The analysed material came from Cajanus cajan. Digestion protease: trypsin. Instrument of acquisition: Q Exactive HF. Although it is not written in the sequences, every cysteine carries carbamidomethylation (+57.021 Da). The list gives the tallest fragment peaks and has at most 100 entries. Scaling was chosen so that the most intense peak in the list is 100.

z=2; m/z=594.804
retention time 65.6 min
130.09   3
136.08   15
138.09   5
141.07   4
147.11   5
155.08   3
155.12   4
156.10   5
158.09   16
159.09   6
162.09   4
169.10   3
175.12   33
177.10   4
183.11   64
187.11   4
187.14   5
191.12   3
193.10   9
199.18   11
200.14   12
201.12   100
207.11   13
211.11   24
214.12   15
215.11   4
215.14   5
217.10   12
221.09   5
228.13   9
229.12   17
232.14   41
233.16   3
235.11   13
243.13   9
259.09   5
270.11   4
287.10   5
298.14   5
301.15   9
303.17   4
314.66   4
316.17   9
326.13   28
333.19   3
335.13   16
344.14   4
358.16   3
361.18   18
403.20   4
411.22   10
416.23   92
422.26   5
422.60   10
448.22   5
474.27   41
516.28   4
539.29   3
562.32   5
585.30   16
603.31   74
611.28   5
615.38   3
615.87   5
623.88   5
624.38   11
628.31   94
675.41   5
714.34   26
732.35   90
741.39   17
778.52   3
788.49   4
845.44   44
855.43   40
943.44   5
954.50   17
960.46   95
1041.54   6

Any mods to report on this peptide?
No modifications to list.

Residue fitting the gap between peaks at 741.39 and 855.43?
Spacing 114.04 -> asparagine (N), residue mass 114.04.

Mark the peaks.
628.31  y6
416.23  y4
855.43  y8
175.12  y1
741.39  y7
954.50  y9
158.09  y1-NH3
235.11  b2
207.11  a2
217.10  b2-H2O
301.15  int SVN
316.17  b3-H2O
1041.54  y10
448.22  b4
611.28  y6-NH3
270.11  int PDG
314.66  y6++

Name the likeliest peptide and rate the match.
FSVNLPDGPSR
Probability correct: 99%
Next best: none in contention
Looks chimeric with: EVDLEELEGR (2+, m/z 594.79): b2 229.12, y2 232.14, b3 344.14, y3 361.18, y4 474.27, y5 603.31, y6 732.35, y7 845.44, y8 960.46